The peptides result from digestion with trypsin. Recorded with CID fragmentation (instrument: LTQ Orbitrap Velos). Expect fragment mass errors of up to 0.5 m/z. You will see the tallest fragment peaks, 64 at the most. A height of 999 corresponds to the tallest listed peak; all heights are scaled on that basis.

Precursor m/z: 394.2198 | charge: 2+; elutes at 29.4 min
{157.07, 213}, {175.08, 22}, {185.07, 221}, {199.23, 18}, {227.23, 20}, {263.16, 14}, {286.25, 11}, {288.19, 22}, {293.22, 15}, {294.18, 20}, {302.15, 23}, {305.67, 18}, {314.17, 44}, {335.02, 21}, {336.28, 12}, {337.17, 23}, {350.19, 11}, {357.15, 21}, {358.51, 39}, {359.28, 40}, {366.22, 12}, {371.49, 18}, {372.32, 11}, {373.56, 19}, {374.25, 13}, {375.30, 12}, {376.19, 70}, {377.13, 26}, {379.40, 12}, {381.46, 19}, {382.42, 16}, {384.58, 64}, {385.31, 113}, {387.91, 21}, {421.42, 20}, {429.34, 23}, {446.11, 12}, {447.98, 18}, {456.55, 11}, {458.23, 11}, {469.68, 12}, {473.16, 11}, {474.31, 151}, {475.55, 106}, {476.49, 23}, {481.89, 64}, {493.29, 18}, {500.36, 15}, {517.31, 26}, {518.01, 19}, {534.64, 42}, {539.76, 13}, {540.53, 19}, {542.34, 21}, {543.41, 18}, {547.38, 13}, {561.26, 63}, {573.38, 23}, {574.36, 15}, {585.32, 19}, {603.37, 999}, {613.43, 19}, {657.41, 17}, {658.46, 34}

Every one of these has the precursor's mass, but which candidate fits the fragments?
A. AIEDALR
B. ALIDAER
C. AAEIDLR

(A)

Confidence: very high, 99%
Identified fragments: {"y5+": 603.37, "b2+": 185.07, "a2+ or y1-H2O+": 157.07, "y4+": 474.31, "precursor-H2O++": 385.31, "b3+": 314.17, "y3+": 359.28, "y5++": 302.15, "b4+": 429.34, "y2+": 288.19, "y1+": 175.08}